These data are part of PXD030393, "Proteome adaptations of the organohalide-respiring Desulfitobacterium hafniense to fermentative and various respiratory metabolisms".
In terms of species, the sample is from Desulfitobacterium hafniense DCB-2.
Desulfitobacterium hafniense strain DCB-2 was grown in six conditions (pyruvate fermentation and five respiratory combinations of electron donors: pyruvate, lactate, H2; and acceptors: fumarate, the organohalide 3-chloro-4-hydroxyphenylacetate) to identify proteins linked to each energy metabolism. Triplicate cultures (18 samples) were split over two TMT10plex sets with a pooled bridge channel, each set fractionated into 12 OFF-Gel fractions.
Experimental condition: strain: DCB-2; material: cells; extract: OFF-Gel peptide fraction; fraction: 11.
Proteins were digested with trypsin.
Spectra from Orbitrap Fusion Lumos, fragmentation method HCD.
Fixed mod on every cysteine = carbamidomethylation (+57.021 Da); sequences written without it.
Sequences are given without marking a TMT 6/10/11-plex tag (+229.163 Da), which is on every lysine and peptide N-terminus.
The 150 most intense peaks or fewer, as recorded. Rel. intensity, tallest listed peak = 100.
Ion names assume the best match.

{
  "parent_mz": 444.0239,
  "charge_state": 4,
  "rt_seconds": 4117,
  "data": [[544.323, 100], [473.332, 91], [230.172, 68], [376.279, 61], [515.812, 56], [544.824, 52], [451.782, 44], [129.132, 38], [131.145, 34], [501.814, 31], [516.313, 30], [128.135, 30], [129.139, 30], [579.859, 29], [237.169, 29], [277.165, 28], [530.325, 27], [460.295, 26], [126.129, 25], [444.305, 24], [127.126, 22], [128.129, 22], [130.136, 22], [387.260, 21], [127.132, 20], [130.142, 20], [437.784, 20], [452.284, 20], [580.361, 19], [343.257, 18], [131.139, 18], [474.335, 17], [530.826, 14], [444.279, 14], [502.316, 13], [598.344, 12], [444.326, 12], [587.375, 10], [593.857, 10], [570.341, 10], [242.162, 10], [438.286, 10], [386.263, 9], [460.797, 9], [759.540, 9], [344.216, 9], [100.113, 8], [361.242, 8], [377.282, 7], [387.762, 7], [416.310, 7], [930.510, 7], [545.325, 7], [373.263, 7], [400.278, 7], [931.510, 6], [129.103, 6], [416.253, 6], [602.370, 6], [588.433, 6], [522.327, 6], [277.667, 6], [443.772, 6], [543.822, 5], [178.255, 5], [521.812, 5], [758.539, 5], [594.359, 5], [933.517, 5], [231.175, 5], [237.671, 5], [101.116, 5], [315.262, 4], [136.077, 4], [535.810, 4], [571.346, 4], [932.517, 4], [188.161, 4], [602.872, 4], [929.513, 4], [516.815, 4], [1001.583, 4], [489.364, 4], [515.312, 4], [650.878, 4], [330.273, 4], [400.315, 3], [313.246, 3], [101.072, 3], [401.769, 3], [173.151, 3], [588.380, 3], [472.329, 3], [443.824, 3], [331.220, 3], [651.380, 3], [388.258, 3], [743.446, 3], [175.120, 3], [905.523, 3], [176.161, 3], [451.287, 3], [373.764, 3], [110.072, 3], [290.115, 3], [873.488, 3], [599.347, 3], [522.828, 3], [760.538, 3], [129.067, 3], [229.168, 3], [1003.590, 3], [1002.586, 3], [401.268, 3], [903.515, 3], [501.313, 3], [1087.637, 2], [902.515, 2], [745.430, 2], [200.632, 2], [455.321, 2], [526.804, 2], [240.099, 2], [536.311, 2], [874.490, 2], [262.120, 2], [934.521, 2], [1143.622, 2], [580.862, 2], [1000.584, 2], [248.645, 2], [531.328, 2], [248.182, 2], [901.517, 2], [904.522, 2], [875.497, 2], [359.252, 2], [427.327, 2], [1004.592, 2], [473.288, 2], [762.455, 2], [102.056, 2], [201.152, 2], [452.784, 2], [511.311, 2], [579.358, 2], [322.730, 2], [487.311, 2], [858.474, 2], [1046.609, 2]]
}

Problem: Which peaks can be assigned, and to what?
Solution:
376.279 → y1 +K
473.332 → y2 +P
237.169 → y2^2
587.375 → y3 +N
416.253 → b1 +W
387.260 → b2^2 +K
451.782 → b3^2 +E
515.812 → b4^2 +Q
1087.637 → b5 +G
544.323 → b5^2
593.857 → b6^2 +V
650.878 → b7^2 +N
359.252 → y1-NH3
455.321 → y2-H2O
535.810 → b5-NH3^2
388.258 → a1
487.311 → int(KE)
101.072 → immonium Q
102.056 → immonium E
230.172 → whole tag
126.129 → reporter
127.126 → reporter
127.132 → reporter
128.129 → reporter
128.135 → reporter
129.132 → reporter
129.139 → reporter
130.136 → reporter
130.142 → reporter
131.139 → reporter
131.145 → reporter
231.175 → whole tag iso1
237.671 → y2^2 iso1
377.282 → y1 iso1
387.762 → b2^2 iso1
452.284 → b3^2 iso1
452.784 → b3^2 iso2
474.335 → y2 iso1
516.313 → b4^2 iso1
516.815 → b4^2 iso2
536.311 → b5-NH3^2 iso1
544.824 → b5^2 iso1
545.325 → b5^2 iso2
588.380 → y3 iso1
594.359 → b6^2 iso1
651.380 → b7^2 iso1

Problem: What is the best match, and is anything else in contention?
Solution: WKEQGVNPK
Chance of being right: 0.99
Close rivals: none in contention

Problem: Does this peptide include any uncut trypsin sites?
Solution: 1 (after K2).

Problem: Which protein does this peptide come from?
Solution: Bifunctional protein FolD 2 (folD2, Q24UZ7), residues 25 to 33.

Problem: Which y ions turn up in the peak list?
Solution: y1, y2 and y3.